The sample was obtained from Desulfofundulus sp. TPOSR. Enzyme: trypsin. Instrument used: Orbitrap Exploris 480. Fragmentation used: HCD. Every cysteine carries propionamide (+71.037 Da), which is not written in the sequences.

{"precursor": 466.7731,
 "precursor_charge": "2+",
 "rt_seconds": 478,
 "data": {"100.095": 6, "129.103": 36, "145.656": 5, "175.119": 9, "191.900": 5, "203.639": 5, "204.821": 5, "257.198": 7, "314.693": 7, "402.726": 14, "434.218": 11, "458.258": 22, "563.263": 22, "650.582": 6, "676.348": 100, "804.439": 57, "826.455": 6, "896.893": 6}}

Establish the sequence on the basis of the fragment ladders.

Given a precursor m/z of 466.7731 and a charge of 2+, the neutral mass equals 931.532 Da.

Starting from water plus a proton (19.018), the y series reads from the C-terminus:
y1 175.119: +156.101 = R
y3 434.218: +259.099 = possibly M + Q (order not shown)
y4 563.263: +129.045 = E
y5 676.348: +113.085 = L/I
y6 804.439: +128.091 = K
The last y ion falls 128.10 short of MH+, which corresponds to K

These steps get as far as KKLE(259.099 Da)R, leaving the gaps open. L stands for leucine or isoleucine, which have the same mass.

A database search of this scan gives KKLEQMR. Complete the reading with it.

The gap of 259.099 is QM, calculated 259.099.
The whole peptide comes to 931.527 Da, against 931.532 measured.

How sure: high, 99%
Peaks accounted for:
y1 175.119
b2 257.198
y6++ 402.726
y3 434.218
precursor-NH3++ 458.258
y4 563.263
y5 676.348
y6 804.439